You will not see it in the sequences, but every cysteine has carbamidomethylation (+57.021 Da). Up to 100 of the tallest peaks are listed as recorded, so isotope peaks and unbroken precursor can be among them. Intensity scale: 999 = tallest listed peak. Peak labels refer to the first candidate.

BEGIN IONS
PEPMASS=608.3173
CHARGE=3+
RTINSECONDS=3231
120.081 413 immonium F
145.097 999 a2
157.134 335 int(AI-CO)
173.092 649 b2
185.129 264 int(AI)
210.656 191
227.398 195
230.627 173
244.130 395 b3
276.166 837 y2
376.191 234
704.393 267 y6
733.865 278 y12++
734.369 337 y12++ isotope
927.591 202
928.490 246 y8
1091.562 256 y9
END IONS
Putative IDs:
  TAAIFDLYSHLLSDTR 90%
Precursor mass error: +2.2 ppm; Intensity explained: 84%; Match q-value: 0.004; From protein: Phosphoenolpyruvate-dependent phosphotransferase system (ptsP, P37177); Location: 238-253; Neutral mass: 1821.930 Da; Specificity: one end was not made by the enzyme

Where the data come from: Species listed for the study: Escherichia coli and Saccharomyces cerevisiae. The sample: material: recombinant Trx-Pol32 RBM (aa 248-264) fusion protein expressed in E. coli; treatment: in vitro kinase reaction with TAP-tagged Cdc5. The digestion used trypsin. Peptides were fragmented with HCD and the spectra were recorded on Orbitrap Exploris 480.